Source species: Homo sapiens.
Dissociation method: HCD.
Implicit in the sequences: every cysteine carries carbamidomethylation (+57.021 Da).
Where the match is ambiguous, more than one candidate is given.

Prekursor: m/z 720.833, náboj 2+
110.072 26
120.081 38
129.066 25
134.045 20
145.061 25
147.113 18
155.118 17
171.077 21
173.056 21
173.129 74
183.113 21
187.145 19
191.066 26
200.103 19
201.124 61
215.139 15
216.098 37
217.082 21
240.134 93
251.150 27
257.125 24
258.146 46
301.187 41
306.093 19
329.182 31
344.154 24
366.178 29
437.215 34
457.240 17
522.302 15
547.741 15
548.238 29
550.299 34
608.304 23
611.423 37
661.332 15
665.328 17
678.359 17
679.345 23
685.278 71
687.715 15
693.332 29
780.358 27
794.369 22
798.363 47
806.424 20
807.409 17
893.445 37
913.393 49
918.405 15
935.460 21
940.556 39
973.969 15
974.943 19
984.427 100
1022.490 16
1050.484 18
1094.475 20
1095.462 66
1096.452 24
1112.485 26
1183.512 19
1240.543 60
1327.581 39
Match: LSGAQADLHIEDGD
Chance of being right: 0.99
Theoretical neutral mass: 1439.6529 Da
Explained intensity: 69%
Source protein: Persulfide dioxygenase ETHE1, mitochondrial (ETHE1, O95571)
Protein positions: 105-118
Protein's organism: Homo sapiens
Peaks accounted for: Imm-H at 110.072; int(GA) at 129.066; y1 at 134.045; int(SG) at 145.061; y2-H2O at 173.056; a2 at 173.129; b2-H2O at 183.113; y2 at 191.066; int(AQ) at 200.103; b2 at 201.124; int(SGA) at 216.098; b3-H2O at 240.134; int(LH) at 251.150; int(GAQ) at 257.125; b3 at 258.146; a4 at 301.187; y3 at 306.093; b4 at 329.182; int(SGAQ) at 344.154; int(DLH) at 366.178; int(ADLH) at 437.215; b5 at 457.240; y10-H2O^2+ at 547.741; y10-NH3^2+ at 548.238; y6 at 685.278; y7-H2O at 780.358; y7 at 798.363; b9 at 893.445; y8 at 913.393; y9 at 984.427; y10-H2O at 1094.475; y10-NH3 at 1095.462; y10 at 1112.485; y11 at 1183.512; y12 at 1240.543; y13 at 1327.581